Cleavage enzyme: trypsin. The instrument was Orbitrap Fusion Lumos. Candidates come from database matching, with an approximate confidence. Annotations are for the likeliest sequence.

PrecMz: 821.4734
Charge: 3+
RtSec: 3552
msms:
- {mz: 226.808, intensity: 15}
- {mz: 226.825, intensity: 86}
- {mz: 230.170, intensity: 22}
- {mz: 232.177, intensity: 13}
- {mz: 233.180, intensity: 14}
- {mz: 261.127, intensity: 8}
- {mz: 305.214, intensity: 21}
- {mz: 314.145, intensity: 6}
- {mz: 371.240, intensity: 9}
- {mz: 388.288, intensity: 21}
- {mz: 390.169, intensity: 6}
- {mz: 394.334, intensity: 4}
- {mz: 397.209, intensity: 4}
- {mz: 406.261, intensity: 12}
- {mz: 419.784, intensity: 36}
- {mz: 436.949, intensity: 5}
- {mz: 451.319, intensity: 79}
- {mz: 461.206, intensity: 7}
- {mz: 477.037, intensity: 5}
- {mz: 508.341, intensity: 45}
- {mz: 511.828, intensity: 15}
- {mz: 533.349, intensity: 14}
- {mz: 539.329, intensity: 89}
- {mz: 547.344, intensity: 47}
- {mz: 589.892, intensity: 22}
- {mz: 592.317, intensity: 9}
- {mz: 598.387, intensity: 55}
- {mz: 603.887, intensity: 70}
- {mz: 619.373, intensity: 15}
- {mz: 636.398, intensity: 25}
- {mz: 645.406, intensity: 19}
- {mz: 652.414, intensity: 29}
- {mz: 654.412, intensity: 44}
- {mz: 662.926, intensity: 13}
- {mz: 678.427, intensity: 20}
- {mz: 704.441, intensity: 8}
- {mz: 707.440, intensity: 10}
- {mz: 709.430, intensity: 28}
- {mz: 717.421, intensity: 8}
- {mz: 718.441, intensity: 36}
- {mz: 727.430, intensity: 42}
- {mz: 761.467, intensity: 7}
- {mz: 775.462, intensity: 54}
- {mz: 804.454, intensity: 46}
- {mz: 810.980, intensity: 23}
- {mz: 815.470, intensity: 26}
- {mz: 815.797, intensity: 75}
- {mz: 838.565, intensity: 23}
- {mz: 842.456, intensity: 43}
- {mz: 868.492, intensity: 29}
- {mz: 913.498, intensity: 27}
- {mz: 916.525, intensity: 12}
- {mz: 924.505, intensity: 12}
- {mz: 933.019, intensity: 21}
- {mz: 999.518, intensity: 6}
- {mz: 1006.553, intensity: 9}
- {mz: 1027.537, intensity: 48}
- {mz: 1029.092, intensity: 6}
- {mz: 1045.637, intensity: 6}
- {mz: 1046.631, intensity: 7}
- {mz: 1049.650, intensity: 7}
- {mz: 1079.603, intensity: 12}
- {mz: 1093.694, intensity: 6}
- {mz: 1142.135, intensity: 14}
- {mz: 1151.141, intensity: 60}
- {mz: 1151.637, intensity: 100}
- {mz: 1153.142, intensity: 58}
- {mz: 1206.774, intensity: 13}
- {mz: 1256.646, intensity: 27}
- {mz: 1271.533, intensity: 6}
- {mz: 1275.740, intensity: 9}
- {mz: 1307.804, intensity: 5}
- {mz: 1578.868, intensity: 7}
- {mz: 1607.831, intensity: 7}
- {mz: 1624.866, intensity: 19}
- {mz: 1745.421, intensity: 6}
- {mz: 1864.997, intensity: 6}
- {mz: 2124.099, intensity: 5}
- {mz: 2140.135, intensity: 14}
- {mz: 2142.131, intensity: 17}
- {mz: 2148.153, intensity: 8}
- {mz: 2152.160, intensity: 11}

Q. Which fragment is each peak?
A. 451.319: y1 +K(tmtpro) | 598.387: y2 +F | 727.430: y3 +E | 842.456: y4 +D | 913.498: y5 +A | 1027.537: y6 +N | 1256.646: y8 +TQ | 1624.866: y12 | 1029.092: y13++ +K(tmtpro) | 406.261: b1 +(tmtpro)-T | 838.565: b2 +K(tmtpro) | 419.784: b2++ | 511.828: b4++ +PS | 1093.694: b5 +A | 547.344: b5++ | 1206.774: b6 +L | 603.887: b6++ | 1307.804: b7 +T | 654.412: b7++ | 718.441: b8++ +Q | 775.462: b9++ +N | 810.980: b10++ +A | 868.492: b11++ +D | 933.019: b12++ +E | 1006.553: b13++ +F | 709.430: y3-H2O | 1607.831: y12-NH3 | 645.406: b7-H2O++ | 924.505: b12-NH3++ | 815.470: prec-H2O+++ | 815.797: prec-NH3+++ | 314.145: internal QNA | 305.214: tag ion

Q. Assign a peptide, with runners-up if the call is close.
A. (tmtpro)-TK(tmtpro)PSALTQNADEFK(tmtpro) - confident, 99%

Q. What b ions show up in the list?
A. b1, b2, b4, b5, b6, b7, b8, b9, b10, b11, b12 and b13.

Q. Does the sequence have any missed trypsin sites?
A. Count: 0.